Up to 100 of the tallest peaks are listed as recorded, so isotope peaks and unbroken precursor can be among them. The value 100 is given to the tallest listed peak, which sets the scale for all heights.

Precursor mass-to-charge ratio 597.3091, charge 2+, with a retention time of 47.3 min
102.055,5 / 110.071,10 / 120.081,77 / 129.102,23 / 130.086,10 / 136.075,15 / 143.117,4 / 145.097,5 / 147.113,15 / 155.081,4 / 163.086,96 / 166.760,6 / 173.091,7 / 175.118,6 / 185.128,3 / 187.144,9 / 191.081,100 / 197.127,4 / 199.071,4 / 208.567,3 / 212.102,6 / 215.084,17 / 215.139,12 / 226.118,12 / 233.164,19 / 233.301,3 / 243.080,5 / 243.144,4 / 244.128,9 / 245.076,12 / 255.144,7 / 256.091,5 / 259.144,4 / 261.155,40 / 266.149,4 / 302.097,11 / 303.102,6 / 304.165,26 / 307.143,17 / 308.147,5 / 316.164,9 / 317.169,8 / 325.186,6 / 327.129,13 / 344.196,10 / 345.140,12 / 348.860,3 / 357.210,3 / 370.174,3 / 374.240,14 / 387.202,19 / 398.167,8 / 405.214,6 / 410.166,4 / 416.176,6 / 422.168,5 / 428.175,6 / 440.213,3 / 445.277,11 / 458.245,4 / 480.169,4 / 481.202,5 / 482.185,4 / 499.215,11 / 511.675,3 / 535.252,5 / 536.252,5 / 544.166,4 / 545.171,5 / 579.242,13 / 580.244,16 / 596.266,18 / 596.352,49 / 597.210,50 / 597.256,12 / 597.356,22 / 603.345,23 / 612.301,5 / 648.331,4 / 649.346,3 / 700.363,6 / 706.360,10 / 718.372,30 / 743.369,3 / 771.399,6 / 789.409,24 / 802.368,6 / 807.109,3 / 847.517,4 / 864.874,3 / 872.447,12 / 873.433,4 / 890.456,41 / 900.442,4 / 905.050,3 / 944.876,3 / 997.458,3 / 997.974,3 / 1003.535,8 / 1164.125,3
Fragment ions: 120.081 = imm(F), 129.102 = y1-H2O, 130.086 = y1-NH3, 145.097 = int TA-CO, 147.113 = y1, 155.081 = int TA-H2O, 163.086 = a1, 173.091 = int TA, 185.128 = int AI, 187.144 = int LT-CO, 191.081 = b1, 197.127 = int LT-H2O, 215.139 = int LT, 243.144 = y2-H2O, 244.128 = y2-NH3, 261.155 = y2, 304.165 = b2, 345.140 = int TADG, 357.210 = y3-NH3, 374.240 = y3, 387.202 = b3-H2O, 405.214 = b3, 445.277 = y4, 603.345 = y6, 700.363 = y7-H2O, 718.372 = y7, 771.399 = y8-H2O, 789.409 = y8, 802.368 = b8-H2O, 872.447 = y9-H2O, 873.433 = y9-NH3, 890.456 = y9, 1003.535 = y10
Suggested sequence: (+43.01)-FLTADGTAINK, 0.99
Molecular formula: C52H84N14O18
Monoisotopic mass: 1192.6088 Da
Bonds covered: 9 of 10
Source protein: Cytochrome P450 1A2 (CYP1A2, P05177)
Location: 432-442
Protein's organism: Homo sapiens
Observed mass: 1192.604 Da
Stretches of unproven order: G6-T7

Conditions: The specimen is from Homo sapiens. Recorded for this sample: clinical group: histologically normal; time: adult; material: liver; extract: basic reversed-phase peptide fractionation; method: basic reversed-phase fractionation, LTQ Orbitrap Velos; fraction: 10. Enzymatic digestion was performed using trypsin. Fragmentation used: HCD.